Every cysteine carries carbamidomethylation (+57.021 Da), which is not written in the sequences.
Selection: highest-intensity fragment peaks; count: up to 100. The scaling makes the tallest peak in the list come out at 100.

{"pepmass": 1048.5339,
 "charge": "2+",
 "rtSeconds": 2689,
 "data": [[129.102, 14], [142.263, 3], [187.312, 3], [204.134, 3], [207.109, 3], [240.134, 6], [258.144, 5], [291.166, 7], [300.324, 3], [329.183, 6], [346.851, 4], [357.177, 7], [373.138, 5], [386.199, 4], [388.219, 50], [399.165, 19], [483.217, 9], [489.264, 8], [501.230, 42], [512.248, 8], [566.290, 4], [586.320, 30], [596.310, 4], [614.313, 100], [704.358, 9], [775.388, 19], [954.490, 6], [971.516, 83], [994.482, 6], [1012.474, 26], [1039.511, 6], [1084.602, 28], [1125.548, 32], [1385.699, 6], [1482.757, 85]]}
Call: KEGADIPWDIPVATNTPSGK
Chance of being right: 99%
Modified residues: none | Molecular formula: C93H146N24O31 | Intensity explained: 94% | Backbone bonds with an ion: 13 of 19 | Species: Homo sapiens
Peak assignments:
- b6, 614.313
- y14, 1482.757
- y10, 971.516
- y4, 388.219
- b5, 501.230
- b10, 1125.548
- a6, 586.320
- y11, 1084.602
- b9, 1012.474
- y8, 775.388
- internal PWD, 399.165
- y1-18, 129.102
- y7, 704.358
- b5-18, 483.217
- y5, 489.264
- internal DIPW, 512.248
- internal GADI, 357.177
- y3, 291.166
- b2-18, 240.134
- y13, 1385.699
- y10-17, 954.490
- internal EGAD, 373.138
- b2, 258.144
- b4, 386.199
- b6-18, 596.310
- y2, 204.134

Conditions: The sample under study is from Homo sapiens. Frag. method: HCD.